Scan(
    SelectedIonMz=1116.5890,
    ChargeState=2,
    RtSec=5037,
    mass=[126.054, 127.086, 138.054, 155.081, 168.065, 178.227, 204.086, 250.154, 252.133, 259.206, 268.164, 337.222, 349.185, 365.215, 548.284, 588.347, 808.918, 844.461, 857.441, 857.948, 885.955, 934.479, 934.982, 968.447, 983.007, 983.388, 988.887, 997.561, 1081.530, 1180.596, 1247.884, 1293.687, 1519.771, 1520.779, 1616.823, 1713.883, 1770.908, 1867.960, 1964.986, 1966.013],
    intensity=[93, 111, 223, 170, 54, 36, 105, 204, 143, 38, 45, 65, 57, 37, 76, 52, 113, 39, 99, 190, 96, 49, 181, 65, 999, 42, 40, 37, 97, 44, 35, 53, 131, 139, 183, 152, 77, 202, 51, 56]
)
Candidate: GPLPPGPPPEIVIYQELRME (very high)
Theoretical neutral mass: 2231.1660 Da
Error: -1.2 ppm
Explained intensity: 77%
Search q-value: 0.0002
From protein: Prostaglandin reductase 1 (PTGR1, Q14914)
Protein positions: 249-268
Stretches of unproven order: G1-P2, P9-E10, Y14-E16, L17-E20
Marked peaks:
ion	m/z
y(4)	548.284
y(7) +YQE	968.447
y(8) +I	1081.530
y(9) +V	1180.596
y(10) +I	1293.687
y(12) +PE	1519.771
y(13) +P	1616.823
y(13)++	808.918
y(14) +P	1713.883
y(14)++	857.441
y(15) +G	1770.908
y(15)++	885.955
y(16) +P	1867.960
y(16)++	934.479
y(17)++ +P	983.007
b(2) +GP	155.081
b(3) +L	268.164
b(4) +P	365.215
b(3)-H2O	250.154
a(2)	127.086
a(4)	337.222
int(PPG)	252.133
int(PPGP)	349.185
y(14)++ M+1	857.948
y(12) M+1	1520.779

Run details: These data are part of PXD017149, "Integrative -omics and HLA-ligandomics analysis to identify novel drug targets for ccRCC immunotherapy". Species sampled: Homo sapiens. Recorded for this sample: material: tumor tissue; clinical group: clear cell renal cell carcinoma; extract: HLA class II peptides (Tü39 and L243 immunoprecipitation). Data were acquired on peptides that had not been treated with a protease. Instrument: LTQ Orbitrap; fragmentation: HCD.